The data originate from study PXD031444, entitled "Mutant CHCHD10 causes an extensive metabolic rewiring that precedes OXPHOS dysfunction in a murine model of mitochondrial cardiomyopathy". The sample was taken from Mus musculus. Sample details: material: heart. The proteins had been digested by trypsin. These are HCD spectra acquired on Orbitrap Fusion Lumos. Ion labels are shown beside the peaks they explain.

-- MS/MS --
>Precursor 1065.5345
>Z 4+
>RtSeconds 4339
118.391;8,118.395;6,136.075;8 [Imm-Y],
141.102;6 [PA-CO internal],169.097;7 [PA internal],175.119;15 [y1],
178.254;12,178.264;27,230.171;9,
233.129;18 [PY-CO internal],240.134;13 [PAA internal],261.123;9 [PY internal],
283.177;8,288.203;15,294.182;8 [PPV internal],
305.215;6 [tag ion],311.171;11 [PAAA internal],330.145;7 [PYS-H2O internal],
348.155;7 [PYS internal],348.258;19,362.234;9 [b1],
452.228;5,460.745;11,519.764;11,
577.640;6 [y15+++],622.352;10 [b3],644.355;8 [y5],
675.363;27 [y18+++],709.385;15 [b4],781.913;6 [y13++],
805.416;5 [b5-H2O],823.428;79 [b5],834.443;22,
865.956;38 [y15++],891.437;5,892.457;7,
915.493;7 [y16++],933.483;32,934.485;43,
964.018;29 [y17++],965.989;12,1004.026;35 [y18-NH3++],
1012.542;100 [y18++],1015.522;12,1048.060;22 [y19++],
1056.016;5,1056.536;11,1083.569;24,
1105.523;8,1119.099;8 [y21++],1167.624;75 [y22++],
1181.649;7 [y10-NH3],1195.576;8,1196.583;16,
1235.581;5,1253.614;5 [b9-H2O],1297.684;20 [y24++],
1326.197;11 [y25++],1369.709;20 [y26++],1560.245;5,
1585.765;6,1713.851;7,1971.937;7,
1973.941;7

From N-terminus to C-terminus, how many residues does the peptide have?
A total of 37 residues.

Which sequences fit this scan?
(+304.21)-GPYSNPYSTSYSGPYPAAAPPVPASNYPTISRPLVC(+57.02)R 0.99

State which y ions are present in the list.
y1, y5, y13, y15, y16, y17, y18, y19, y21, y22, y24, y25 and y26.